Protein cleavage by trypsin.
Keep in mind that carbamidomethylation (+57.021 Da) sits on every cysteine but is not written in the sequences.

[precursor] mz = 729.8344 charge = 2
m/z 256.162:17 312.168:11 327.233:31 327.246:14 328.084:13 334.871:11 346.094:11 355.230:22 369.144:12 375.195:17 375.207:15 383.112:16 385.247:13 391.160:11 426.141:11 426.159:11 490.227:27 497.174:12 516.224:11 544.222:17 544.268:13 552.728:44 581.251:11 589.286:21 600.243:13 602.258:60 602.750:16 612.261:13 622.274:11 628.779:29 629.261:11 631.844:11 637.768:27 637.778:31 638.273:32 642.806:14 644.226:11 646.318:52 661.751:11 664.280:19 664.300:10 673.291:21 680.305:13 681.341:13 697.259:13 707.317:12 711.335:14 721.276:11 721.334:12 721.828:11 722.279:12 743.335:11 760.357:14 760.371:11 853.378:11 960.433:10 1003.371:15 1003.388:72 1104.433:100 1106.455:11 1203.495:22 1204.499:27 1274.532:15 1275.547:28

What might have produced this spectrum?
LAAVTY[+79.9663]NGVDNNK (confident)

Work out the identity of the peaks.
y9+	1104.433
y8+	1003.388
y10++	602.258
y6+	646.318
y9++	552.728
y11++ iso1	638.273
y11++	637.778
y11-H2O++	628.779
y10+ iso1	1204.499
y4+	490.227
b4+	355.230
y10+	1203.495
y12++	673.291
y5+	589.286
y12-H2O++	664.280
y3+	375.195
b3+	256.162
y11+	1274.532
y7+	760.357
parent-NH3++	721.334
y11-NH3++	629.261
y7-NH3+	743.335

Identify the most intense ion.
The ion y9+ gives the peak at m/z 1104.433; it corresponds to the last 9 residues (TYNGVDNNK), charge 1+.

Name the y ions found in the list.
y3, y4, y5, y6, y7, y8, y9, y10, y11 and y12.

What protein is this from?
Septin-7 (SEPTIN7, Q16181), residues 314 to 326.